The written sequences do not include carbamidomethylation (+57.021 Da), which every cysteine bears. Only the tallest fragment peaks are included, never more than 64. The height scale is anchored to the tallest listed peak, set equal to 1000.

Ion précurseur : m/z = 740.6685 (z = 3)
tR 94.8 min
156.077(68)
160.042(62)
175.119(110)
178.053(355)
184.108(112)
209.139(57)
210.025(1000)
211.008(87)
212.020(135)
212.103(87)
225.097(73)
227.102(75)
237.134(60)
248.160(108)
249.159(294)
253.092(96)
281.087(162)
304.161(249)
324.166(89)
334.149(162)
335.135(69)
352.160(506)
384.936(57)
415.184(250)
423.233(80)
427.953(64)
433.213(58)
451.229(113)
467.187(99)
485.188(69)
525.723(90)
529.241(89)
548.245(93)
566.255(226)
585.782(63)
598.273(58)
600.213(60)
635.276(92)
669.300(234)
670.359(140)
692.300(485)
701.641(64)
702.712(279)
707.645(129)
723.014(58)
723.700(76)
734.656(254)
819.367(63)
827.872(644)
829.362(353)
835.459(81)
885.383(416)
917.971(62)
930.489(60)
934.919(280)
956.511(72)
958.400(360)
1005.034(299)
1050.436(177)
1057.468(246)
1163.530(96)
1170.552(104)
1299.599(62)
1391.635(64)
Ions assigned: 175.119 [y1], 209.139 [internal HV-CO], 225.097 [internal N(deam)H-CO], 227.102 [internal PE], 237.134 [internal HV], 253.092 [internal N(deam)H], 304.161 [y2], 324.166 [a3], 334.149 [b3-H2O], 335.135 [b3-NH3], 352.160 [b3], 415.184 [y7++], 423.233 [a4], 451.229 [b4], 467.187 [internal N(deam)HVD], 485.188 [internal PEEE], 525.723 [b9++], 529.241 [y9++], 548.245 [b5-H2O], 566.255 [b5], 585.782 [y10++], 598.273 [internal PEEEI], 635.276 [y5], 669.300 [y17+++], 692.300 [y6], 707.645 [y18+++], 734.656 [precursor-H2O+++], 819.367 [y14-NH3++], 827.872 [y14++], 829.362 [y7], 885.383 [y15++], 934.919 [y16++], 958.400 [y8], 1050.436 [b9], 1057.468 [y9], 1163.530 [b10], 1170.552 [y10], 1299.599 [y11], 1391.635 [b12]
Call: VN(deam)HVDPEEEIVEHGAMEER
Confidence: strong
Modifications: deamidation on N2
Molecular formula: C92H142N26O36S
Calculated mass: 2218.9801 Da
Precursor error: +1.6 ppm
Organism: Homo sapiens
Order taken from the database: P6-E8, A15-E17

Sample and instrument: The study's record names Homo sapiens and Mus musculus. enzyme=trypsin. The spectra were recorded on Q Exactive.